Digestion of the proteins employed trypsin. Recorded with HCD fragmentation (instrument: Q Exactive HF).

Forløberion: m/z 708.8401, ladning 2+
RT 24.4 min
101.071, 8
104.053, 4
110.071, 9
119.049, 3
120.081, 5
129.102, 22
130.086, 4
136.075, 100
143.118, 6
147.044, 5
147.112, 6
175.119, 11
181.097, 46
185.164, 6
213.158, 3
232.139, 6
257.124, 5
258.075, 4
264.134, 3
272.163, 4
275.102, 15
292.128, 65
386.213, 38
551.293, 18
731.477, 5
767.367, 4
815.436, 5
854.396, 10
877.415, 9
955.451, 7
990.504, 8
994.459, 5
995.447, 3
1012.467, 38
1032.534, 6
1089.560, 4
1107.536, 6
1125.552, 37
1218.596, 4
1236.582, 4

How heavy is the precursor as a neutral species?
With 1.00728 as the proton mass, (m/z − 1.00728) × 2 = 1415.666 Da.

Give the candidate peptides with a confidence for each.
YQIGTSTDYVNR, probability 99%

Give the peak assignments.
m/z 175.119: y1
m/z 551.293: y4
m/z 767.367: y6
m/z 854.396: y7
m/z 955.451: y8
m/z 1012.467: y9
m/z 1125.552: y10
m/z 292.128: b2
m/z 994.459: y9-18
m/z 995.447: y9-17
m/z 1107.536: y10-18
m/z 1236.582: y11-17
m/z 275.102: b2-17
m/z 264.134: a2
m/z 101.071: immonium Q
m/z 136.075: immonium Y

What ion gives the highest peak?
Peak at m/z 136.075, assigned immonium Y: the immonium ion of tyrosine.